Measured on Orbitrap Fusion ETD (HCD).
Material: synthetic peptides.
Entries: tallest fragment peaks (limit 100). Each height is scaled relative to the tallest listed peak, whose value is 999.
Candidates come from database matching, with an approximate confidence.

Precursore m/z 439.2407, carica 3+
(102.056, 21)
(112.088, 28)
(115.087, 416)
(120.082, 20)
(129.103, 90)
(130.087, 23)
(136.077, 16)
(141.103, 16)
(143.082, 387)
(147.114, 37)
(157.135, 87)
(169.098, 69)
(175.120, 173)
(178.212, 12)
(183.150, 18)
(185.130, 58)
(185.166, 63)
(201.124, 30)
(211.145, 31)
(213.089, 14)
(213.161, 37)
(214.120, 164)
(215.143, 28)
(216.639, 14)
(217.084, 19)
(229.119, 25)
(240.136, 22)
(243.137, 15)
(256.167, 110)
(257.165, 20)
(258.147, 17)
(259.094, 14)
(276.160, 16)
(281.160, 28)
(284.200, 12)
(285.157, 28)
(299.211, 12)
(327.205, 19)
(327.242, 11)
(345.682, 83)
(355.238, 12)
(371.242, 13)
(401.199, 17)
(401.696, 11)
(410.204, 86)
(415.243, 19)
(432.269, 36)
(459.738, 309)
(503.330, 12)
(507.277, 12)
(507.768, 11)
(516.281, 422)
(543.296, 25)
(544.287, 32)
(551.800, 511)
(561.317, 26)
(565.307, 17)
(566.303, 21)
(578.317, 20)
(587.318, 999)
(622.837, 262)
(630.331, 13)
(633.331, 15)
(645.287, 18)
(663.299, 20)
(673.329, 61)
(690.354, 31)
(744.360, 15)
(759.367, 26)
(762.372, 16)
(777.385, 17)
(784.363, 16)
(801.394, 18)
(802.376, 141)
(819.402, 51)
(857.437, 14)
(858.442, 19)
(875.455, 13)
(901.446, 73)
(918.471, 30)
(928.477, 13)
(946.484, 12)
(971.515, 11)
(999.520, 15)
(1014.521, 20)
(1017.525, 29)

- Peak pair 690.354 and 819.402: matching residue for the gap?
  The gap amounts to 129.048; the matching residue is glutamate (E) at residue mass 129.043.

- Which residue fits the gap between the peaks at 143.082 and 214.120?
  A difference of 71.038 is observed; it matches alanine (A), residue mass 71.037.

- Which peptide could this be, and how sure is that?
  AAAALVEEETRR, probability 0.99

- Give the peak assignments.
  587.318 y(10) 2+, 551.800 y(9) 2+, 516.281 y(8) 2+, 115.087 a(2), 143.082 b(2), 459.738 y(7) 2+, 622.837 y(11) 2+, 175.120 y(1), 214.120 b(3), 802.376 y(6)-NH3, 256.167 int(AAL), 157.135 int(AL-CO), 410.204 y(6) 2+, 345.682 y(5) 2+, 901.446 y(7)-NH3, 185.166 int(LV-CO), 673.329 y(5)-NH3, 185.130 int(AL), 819.402 y(6), 213.161 int(LV), 432.269 y(3), 544.287 y(4)-NH3, 690.354 y(5), 918.471 y(7), 201.124 int(VE-CO), 285.157 b(4), 281.160 y(4) 2+, 112.088 immonium R-NH3, 561.317 y(4), 543.296 y(4)-H2O, 229.119 int(VE), 102.056 immonium E, 578.317 y(10)-H2O 2+, 257.165 a(4), 1014.521 y(8)-NH3, 327.205 int(AAAL), 415.243 y(3)-NH3, 801.394 y(6)-H2O, 401.199 y(6)-H2O 2+, 216.639 y(3) 2+, 259.094 int(EE), 507.277 y(8)-H2O 2+, 284.200 int(ALV), 355.238 int(AALV), 507.768 y(8)-NH3 2+, 401.696 y(6)-H2O 2+ isotope

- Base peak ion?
  m/z 587.318: y(10) 2+, the last 10 residues (AALVEEETRR), charge 2+.

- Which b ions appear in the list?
  b2, b3 and b4.

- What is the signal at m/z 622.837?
  m/z 622.837 is identified as y(11) 2+, representing the last 11 residues (AAALVEEETRR), charge 2+.